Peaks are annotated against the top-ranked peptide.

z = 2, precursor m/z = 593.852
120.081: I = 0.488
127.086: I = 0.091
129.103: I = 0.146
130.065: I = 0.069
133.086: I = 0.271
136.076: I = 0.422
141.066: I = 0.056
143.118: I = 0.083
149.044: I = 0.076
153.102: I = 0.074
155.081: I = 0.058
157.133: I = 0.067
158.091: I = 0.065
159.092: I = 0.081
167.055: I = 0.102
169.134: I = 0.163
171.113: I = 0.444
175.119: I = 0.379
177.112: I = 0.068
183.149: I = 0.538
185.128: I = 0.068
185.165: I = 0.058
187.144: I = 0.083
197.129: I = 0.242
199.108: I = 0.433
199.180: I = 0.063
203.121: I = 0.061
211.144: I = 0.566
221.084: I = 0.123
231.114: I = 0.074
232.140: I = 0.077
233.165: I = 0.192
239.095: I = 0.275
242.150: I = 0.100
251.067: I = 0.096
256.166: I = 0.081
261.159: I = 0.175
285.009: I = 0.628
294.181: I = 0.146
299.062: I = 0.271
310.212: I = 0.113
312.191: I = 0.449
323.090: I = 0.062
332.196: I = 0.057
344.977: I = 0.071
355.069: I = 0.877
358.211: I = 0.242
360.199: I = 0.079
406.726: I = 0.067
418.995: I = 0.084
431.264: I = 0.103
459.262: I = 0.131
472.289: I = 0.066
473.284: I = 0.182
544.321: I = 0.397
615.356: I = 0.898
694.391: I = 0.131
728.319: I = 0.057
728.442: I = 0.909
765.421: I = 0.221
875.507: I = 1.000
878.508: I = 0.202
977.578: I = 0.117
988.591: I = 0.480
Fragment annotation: [(875.507, "y8"), (728.442, "y7"), (615.356, "y6"), (211.144, "int. PL"), (183.149, "int. PL-CO"), (120.081, "immonium F"), (988.591, "y9"), (312.191, "b3"), (171.113, "a2"), (199.108, "b2"), (544.321, "y5"), (175.119, "y1"), (358.211, "int. PLF"), (233.165, "int. LF-CO"), (473.284, "y4"), (261.159, "int. LF"), (294.181, "b3-H2O"), (459.262, "b4"), (431.264, "a4"), (242.150, "int. LQ"), (256.166, "int. LAA"), (360.199, "y3"), (232.140, "y2"), (185.128, "int. LA"), (157.133, "int. LA-CO"), (158.091, "y1-NH3"), (332.196, "int. FLA")]
Peptide candidates:
#1 TPLFLAALQGR (high, 99%)
Modified residues: none
Elemental formula: C55H91N15O14
Theoretical neutral mass: 1185.6870 Da
Taxon: Salpingoeca rosetta
Order taken from the database: T1-P2

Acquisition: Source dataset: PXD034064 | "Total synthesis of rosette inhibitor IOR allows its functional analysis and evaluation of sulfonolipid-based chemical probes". Protease used: trypsin.